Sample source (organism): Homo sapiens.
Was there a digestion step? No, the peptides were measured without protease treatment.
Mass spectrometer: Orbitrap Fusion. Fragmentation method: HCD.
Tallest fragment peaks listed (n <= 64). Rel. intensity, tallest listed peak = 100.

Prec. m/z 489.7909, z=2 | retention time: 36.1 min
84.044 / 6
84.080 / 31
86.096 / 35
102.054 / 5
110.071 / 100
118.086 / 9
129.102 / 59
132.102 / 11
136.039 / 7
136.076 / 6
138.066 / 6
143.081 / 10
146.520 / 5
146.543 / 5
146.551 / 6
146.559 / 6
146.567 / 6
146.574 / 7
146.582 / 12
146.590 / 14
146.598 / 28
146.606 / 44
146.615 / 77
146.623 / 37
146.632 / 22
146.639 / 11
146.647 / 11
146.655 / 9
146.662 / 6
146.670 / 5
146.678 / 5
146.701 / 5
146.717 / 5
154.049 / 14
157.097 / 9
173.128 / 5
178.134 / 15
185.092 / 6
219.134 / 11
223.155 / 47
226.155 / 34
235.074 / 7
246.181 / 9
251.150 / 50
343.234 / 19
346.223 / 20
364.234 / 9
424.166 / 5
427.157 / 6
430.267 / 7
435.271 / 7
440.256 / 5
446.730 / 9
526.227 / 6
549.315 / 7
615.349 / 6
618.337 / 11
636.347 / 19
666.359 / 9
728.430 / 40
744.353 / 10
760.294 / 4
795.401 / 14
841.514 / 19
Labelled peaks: [(118.086, "y1 +V"), (246.181, "y2 +K"), (343.234, "y3 +P"), (430.267, "y4 +S"), (615.349, "y6 +AN"), (728.430, "y7 +L"), (841.514, "y8 +L"), (251.150, "b2 +HL"), (364.234, "b3 +L"), (435.271, "b4 +A"), (549.315, "b5 +N"), (636.347, "b6 +S"), (346.223, "b3-H2O"), (618.337, "b6-H2O"), (223.155, "a2"), (84.080, "imm K-NH3"), (86.096, "imm L/I"), (110.071, "imm H")]
Possible sequences:
1. HLLANSPKV (confidence 0.99)
Modified residues: none
Theoretical neutral mass: 977.5658 Da
Intensity explained: 42%
Bonds covered: 8 of 8
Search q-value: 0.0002
Organism: Homo sapiens